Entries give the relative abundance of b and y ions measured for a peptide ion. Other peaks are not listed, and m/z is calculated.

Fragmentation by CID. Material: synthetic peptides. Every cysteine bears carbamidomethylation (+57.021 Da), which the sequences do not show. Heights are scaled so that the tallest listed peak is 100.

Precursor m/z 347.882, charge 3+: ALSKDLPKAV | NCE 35
'185.128': 11 b2
'207.639': 7 y4²⁺
'314.687': 11 b6²⁺
'414.271': 25 y4
'429.258': 100 y8²⁺
'462.779': 4 b9²⁺
'485.800': 6 y9²⁺
'515.282': 3 b5
'628.366': 2 b6

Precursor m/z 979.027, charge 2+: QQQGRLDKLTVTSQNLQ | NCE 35
'374.203': 6 y3
'442.204': 3 b4
'502.262': 11 y4
'589.294': 17 y5
'598.306': 8 b5
'690.342': 42 y6
'711.390': 11 b6
'728.399': 11 b13²⁺
'786.939': 6 y14²⁺
'789.410': 17 y7
'792.429': 14 b14²⁺
'826.417': 97 b7
'849.450': 33 b15²⁺
'850.968': 17 y15²⁺
'890.458': 33 y8
'905.992': 100 b16²⁺
'914.997': 22 y16²⁺
'954.512': 36 b8
'1003.542': 11 y9
'1067.596': 44 b9
'1131.637': 89 y10
'1168.643': 17 b10
'1246.664': 14 y11
'1267.712': 100 b11
'1359.748': 6 y12
'1368.759': 22 b12
'1455.791': 8 b13
'1572.870': 6 y14
'1583.850': 6 b14

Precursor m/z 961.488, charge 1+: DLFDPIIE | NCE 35
'471.281': 19 y4
'491.214': 2 b4
'586.308': 27 y5
'588.266': 3 b5
'701.350': 27 b6
'733.377': 8 y6
'814.435': 100 b7
'846.461': 2 y7

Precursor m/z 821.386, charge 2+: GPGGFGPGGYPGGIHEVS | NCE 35
'269.124': 1 b4
'416.193': 5 b5
'471.220': 5 y4
'473.214': 7 b6
'584.304': 1 y5
'585.283': 3 y12²⁺
'613.794': 3 y13²⁺
'627.289': 2 b8
'641.325': 1 y6
'654.810': 13 b15²⁺
'684.310': 4 b9
'687.328': 10 y14²⁺
'698.347': 7 y7
'719.331': 100 b16²⁺
'744.349': 2 y16²⁺
'768.865': 72 b17²⁺
'792.876': 37 y17²⁺
'795.400': 40 y8
'847.373': 14 b10
'944.426': 3 b11
'958.463': 4 y9
'1001.448': 2 b12
'1015.484': 5 y10
'1058.469': 2 b13
'1072.506': 3 y11
'1169.559': 28 y12
'1171.553': 10 b14
'1226.580': 19 y13
'1308.612': 3 b15
'1373.648': 3 y14

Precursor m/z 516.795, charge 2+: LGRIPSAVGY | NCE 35
'171.113': 1 b2
'182.081': 13 y1
'239.103': 46 y2
'269.179': 5 b5²⁺
'327.214': 7 b3
'338.171': 13 y3
'348.214': 4 b7²⁺
'397.748': 72 b8²⁺
'409.208': 6 y4
'426.259': 61 b9²⁺
'431.743': 4 y8²⁺
'440.298': 24 b4
'460.253': 13 y9²⁺
'496.240': 6 y5
'537.351': 3 b5
'593.293': 21 y6
'624.383': 5 b6
'695.420': 42 b7
'706.377': 8 y7
'794.488': 100 b8
'851.510': 21 b9
'862.478': 2 y8
'919.500': 2 y9

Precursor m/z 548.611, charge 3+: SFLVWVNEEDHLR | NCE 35
'235.108': 14 b2
'348.192': 14 b3
'447.260': 9 b4
'456.712': 3 y7²⁺
'506.246': 7 y8²⁺
'540.289': 4 y4
'599.286': 58 y9²⁺
'633.340': 2 b5
'648.820': 51 y10²⁺
'705.362': 100 y11²⁺

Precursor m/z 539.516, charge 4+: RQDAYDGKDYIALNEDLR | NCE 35
'175.119': 2 y1
'288.203': 8 y2
'317.651': 1 b5²⁺
'323.661': 12 y5²⁺
'375.164': 2 b6²⁺
'380.203': 15 y6²⁺
'400.194': 1 b3
'403.230': 15 y3
'415.722': 4 y7²⁺
'442.542': 6 b11³⁺
'466.221': 44 b12³⁺
'467.723': 1 b8²⁺
'471.231': 4 b4
'472.264': 2 y8²⁺
'503.916': 39 b13³⁺
'507.923': 2 y13³⁺
'525.236': 2 b9²⁺
'532.273': 15 y4
'584.944': 21 b15³⁺
'606.768': 33 b10²⁺
'611.309': 2 y10²⁺
'623.287': 2 b16³⁺
'634.294': 4 b5
'646.315': 51 y5
'660.981': 2 b17³⁺
'663.310': 61 b11²⁺
'698.828': 100 b12²⁺
'703.867': 2 y12²⁺
'749.321': 3 b6
'755.370': 22 b13²⁺
'759.400': 8 y6
'761.381': 3 y13²⁺
'812.392': 5 b14²⁺
'830.437': 4 y7
'934.438': 1 b8

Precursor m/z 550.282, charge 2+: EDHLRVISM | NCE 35
'237.090': 62 y2
'375.698': 19 b6²⁺
'382.136': 12 b3
'428.247': 100 y7²⁺
'432.240': 50 b7²⁺
'449.243': 12 y4
'475.756': 50 b8²⁺
'485.761': 12 y8²⁺
'495.220': 12 b4
'605.344': 38 y5
'651.321': 12 b5
'718.428': 31 y6
'750.389': 19 b6
'863.473': 56 b7
'950.505': 12 b8